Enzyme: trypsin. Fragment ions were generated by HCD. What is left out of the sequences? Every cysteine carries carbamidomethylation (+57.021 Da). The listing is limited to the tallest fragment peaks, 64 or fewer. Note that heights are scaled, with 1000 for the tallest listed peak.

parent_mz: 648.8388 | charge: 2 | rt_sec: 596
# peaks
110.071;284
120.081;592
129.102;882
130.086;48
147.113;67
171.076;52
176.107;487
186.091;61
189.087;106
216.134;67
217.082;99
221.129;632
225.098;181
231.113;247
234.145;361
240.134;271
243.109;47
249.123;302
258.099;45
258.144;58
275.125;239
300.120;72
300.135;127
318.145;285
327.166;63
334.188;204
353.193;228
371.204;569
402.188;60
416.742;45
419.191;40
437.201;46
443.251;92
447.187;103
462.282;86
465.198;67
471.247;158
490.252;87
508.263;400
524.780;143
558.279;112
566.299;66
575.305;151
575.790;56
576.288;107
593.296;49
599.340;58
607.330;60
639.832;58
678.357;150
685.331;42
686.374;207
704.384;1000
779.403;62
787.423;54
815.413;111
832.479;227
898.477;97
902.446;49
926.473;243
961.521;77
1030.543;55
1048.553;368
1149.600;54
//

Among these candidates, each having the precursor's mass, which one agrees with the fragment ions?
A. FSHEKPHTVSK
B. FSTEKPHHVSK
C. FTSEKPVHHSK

Chosen: C (FTSEKPVHHSK).

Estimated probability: 0.99
Marked peaks: imm(H) = 110.071, imm(F) = 120.081, y1-18 = 129.102, y1-17 = 130.086, y1 = 147.113, internal TS-18 = 171.076, internal TS = 189.087, y2-18 = 216.134, internal SE = 217.082, a2 = 221.129, internal HS = 225.098, b2-18 = 231.113, y2 = 234.145, internal EK-18 = 240.134, b2 = 249.123, internal EK = 258.144, internal HH = 275.125, b3-18 = 318.145, internal PVH = 334.188, y3-18 = 353.193, y3 = 371.204, y7^2 = 416.742, a4 = 437.201, b4-18 = 447.187, internal KPVH = 462.282, b4 = 465.198, internal PVHH = 471.247, y4-18 = 490.252, y4 = 508.263, y9^2 = 524.780, internal PVHHS = 558.279, y10-18^2 = 566.299, y10^2 = 575.305, b10^2 = 575.790, b5 = 593.296, y5 = 607.330, precursor-18^2 = 639.832, y6-18 = 686.374, y6 = 704.384, y7 = 832.479, a8 = 898.477, b8 = 926.473, y8 = 961.521, y9-18 = 1030.543, y9 = 1048.553, y10 = 1149.600